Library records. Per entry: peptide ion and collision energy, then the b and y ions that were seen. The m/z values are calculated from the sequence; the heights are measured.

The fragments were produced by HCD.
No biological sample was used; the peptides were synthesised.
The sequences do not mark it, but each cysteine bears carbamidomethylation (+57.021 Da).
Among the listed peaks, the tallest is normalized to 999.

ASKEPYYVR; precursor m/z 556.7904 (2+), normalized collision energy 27
697.37 999 y_5
826.41 390 y_6
416.21 300 b_4
477.76 200 y_7++
521.27 120 y_8++
287.17 110 b_3
954.50 50 y_7
175.12 40 y_1
159.08 30 b_2
600.31 30 y_4
349.19 20 y_5++
437.25 10 y_3
938.46 10 b_8

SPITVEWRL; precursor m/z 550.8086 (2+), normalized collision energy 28
803.44 999 y_6
916.53 350 y_7
702.39 330 y_5
185.09 220 b_2
603.32 220 y_4
507.29 210 y_8++
474.28 160 y_3
298.18 120 b_3
399.22 70 b_4
485.26 70 b_8++
132.10 50 y_1
498.29 40 b_5
288.20 30 y_2
458.77 20 y_7++
627.33 20 b_6

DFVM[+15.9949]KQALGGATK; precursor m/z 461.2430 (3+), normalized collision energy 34
147.11 999 y_1
433.24 629 y_5
263.10 260 b_2
546.32 230 y_6
248.16 220 y_2
510.78 210 y_10++
617.36 200 y_7
560.31 140 y_11++
376.22 100 y_4
745.42 100 y_8
362.17 80 b_3
437.26 80 y_9++
765.36 70 b_6
873.52 70 y_9
319.20 50 y_3
836.40 50 b_7
383.18 40 b_6++
509.21 40 b_4
475.24 30 b_8++
273.67 20 y_6++
188.61 10 y_4++

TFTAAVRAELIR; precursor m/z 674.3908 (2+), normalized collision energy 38
175.12 999 y_1
249.12 529 b_2
947.49 340 b_9
401.29 270 y_3
601.37 260 y_5
1060.58 250 b_10
350.17 150 b_3
1173.66 130 b_11
550.33 120 y_10++
623.87 100 y_11++
499.81 70 y_9++
288.20 60 y_2
530.33 50 y_4
747.41 50 b_7
421.21 40 b_4
464.29 40 y_8++
492.25 40 b_5
379.24 30 y_6++
428.77 30 y_7++
856.54 30 y_7
1099.66 30 y_10
591.31 20 b_6
757.47 20 y_6
818.45 20 b_8
927.57 20 y_8
998.61 20 y_9

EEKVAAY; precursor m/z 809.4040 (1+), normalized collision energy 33
486.26 999 b_4
557.29 464 b_5
387.19 293 b_3
628.33 252 b_6
551.32 182 y_5
259.09 172 b_2
253.12 71 y_2
182.08 40 y_1
324.16 40 y_3
680.36 30 y_6

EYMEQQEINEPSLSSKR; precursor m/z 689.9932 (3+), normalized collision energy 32
774.45 999 y_7
1017.53 330 y_9
387.73 270 y_7++
293.11 200 b_2
477.28 180 y_4
677.39 150 y_6
903.49 150 y_8
175.12 120 y_1
1130.62 120 y_10
590.36 100 y_5
390.25 70 y_3
509.27 70 y_9++
1259.66 70 y_11
565.81 60 y_10++
694.36 60 y_12++
822.91 60 y_14++
630.33 50 y_11++
758.39 50 y_13++
888.43 50 y_15++
424.15 40 b_3
1387.72 30 y_12
303.21 20 y_2
452.25 20 y_8++
553.20 20 b_4
681.25 20 b_5
809.31 20 b_6
938.36 20 b_7